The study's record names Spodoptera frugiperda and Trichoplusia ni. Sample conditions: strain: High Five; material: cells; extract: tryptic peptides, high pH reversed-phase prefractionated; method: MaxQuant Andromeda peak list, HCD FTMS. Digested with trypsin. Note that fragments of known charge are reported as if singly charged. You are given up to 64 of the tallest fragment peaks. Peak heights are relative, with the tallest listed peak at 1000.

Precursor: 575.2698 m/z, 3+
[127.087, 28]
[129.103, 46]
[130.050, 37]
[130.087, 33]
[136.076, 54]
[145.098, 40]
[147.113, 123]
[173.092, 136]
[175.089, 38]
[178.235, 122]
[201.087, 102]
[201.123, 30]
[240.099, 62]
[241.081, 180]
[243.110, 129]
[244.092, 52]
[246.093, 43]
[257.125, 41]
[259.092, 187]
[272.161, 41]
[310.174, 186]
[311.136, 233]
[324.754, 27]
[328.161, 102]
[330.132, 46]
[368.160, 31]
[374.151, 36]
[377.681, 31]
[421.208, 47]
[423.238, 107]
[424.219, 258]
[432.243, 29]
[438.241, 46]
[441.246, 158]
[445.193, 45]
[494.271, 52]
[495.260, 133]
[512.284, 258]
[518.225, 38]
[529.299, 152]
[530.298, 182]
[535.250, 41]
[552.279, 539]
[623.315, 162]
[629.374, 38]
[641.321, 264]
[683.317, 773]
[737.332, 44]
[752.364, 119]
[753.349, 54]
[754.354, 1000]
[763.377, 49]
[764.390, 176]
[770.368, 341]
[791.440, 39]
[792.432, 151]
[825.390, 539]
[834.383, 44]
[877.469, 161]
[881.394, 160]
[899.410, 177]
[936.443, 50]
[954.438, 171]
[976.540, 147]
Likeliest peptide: QQALAEEEAAMNQYK, probability 99%
Formula: C72H114N20O27S
Calculated monoisotopic mass: 1722.7883 Da
Precursor error: -0.4 ppm
Explained intensity: 80%
Bonds covered: 12 of 14
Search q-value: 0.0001
Precursor neutral mass: 1722.788 Da
Order taken from the database: N12-Q13
Marked peaks: {"129.103": "y1-H2O", "130.087": "y1-NH3", "136.076": "imm(Y)", "147.113": "y1", "173.092": "int(AE-CO)", "201.087": "int(AE)", "240.099": "b2-NH3", "241.081": "int(EE-H2O)", "243.110": "int(NQ)", "246.093": "int(MN)", "257.125": "b2", "259.092": "int(EE)", "310.174": "y2", "311.136": "b3-NH3", "328.161": "b3", "330.132": "int(AEE)", "374.151": "int(MNQ)", "377.681": "y6 2+", "421.208": "y3-NH3", "423.238": "b4-H2O", "424.219": "b4-NH3", "441.246": "b4", "494.271": "b5-H2O", "495.260": "b5-NH3", "512.284": "b5", "535.250": "y4-NH3", "552.279": "y4", "623.315": "b6-H2O", "641.321": "b6", "683.317": "y5", "737.332": "y6-NH3", "752.364": "b7-H2O", "753.349": "b7-NH3", "754.354": "y6", "770.368": "b7", "825.390": "y7", "881.394": "b8-H2O", "899.410": "b8", "954.438": "y8"}